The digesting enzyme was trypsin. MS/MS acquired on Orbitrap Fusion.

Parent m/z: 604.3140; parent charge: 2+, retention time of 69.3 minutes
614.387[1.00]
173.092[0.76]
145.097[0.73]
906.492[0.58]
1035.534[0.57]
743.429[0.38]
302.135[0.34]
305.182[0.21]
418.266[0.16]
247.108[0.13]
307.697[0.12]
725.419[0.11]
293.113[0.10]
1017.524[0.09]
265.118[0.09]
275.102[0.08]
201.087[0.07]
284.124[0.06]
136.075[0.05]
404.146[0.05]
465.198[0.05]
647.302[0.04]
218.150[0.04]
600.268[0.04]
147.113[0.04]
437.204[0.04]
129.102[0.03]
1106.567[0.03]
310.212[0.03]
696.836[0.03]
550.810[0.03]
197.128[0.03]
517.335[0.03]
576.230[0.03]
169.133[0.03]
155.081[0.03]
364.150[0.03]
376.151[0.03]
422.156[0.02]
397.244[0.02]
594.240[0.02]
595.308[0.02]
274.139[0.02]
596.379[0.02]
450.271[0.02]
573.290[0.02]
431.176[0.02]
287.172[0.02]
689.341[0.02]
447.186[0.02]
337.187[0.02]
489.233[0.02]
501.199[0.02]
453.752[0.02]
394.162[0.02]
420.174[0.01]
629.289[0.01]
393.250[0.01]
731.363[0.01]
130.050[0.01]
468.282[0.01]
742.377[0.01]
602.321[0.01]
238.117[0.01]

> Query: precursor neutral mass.
A neutral mass of 1206.613 Da follows from (m/z − 1.00728) × 2.

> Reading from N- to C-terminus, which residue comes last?
K (lysine).

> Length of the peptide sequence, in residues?
It contains 11 residues.

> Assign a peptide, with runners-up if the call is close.
TAEYEPVLSAK - 0.99

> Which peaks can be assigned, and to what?
y1-H2O	129.102
immonium Y	136.075
a2	145.097
y1	147.113
b2-H2O	155.081
PV-CO internal	169.133
b2	173.092
PV internal	197.128
AE internal	201.087
y2	218.150
EY-CO internal	265.118
a3	274.139
EY-H2O internal	275.102
b3-H2O	284.124
y3-H2O	287.172
EY internal	293.113
b3	302.135
y3	305.182
y6++	307.697
PVL internal	310.212
AEY internal	364.150
PVLS internal	397.244
EYE-H2O internal	404.146
y4	418.266
EYE internal	422.156
a4	437.204
b4-H2O	447.186
y8++	453.752
b4	465.198
PVLSA internal	468.282
YEPV internal	489.233
y5	517.335
b5-H2O	576.230
b5	594.240
precursor-H2O++	595.308
y6-H2O	596.379
y6	614.387
y7-H2O	725.419
y7	743.429
y8	906.492
y9-H2O	1017.524
y9	1035.534
y10	1106.567

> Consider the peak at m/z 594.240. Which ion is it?
The peak at m/z 594.240 comes from b5, that is, the first 5 residues (TAEYE), charge 1+.

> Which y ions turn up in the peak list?
y1, y2, y3, y4, y5, y6, y7, y8, y9 and y10.

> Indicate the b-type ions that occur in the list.
b2, b3, b4 and b5.

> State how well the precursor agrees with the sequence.
m/z (calc) = 604.3139; error = +0.2 ppm.